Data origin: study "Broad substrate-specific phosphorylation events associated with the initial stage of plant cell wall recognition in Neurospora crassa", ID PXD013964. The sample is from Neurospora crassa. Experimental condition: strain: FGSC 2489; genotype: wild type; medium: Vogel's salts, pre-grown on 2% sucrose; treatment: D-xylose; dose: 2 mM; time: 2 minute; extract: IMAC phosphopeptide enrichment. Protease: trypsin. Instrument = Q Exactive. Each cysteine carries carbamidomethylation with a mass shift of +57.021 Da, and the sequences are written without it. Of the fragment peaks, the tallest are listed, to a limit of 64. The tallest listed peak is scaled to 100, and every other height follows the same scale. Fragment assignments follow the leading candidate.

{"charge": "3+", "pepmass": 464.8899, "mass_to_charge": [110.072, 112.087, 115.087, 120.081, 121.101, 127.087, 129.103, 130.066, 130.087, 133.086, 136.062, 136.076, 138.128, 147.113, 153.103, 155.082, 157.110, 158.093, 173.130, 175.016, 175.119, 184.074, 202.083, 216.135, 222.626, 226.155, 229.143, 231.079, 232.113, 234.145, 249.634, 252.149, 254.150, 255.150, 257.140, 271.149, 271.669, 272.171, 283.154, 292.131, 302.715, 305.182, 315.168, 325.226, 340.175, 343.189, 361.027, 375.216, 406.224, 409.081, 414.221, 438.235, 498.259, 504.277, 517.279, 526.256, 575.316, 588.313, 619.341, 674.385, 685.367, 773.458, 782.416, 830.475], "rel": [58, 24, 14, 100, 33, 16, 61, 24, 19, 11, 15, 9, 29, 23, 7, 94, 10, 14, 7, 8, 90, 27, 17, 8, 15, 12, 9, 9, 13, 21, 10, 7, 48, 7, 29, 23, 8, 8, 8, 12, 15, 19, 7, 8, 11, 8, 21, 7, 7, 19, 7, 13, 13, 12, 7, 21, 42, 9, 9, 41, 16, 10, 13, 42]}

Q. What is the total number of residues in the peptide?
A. 11 residues long.

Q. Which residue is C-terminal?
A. Arginine [R].

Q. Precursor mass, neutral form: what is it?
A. Computed: 1391.648 Da. Method: (m/z − 1.00728) × 3.

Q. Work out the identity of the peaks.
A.
m/z 175.119: y1
m/z 517.279: y4
m/z 588.313: y5
m/z 685.367: y6
m/z 343.189: y6^2
m/z 782.416: y7
m/z 222.626: b3^2
m/z 157.110: y1-H2O
m/z 158.093: y1-NH3
m/z 504.277: y9-H3PO4^2
m/z 257.140: b4-H3PO4^2
m/z 112.087: immonium R-NH3

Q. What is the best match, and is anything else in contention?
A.
  RMRS[+79.9663]PPANIDR (confidence 0.99)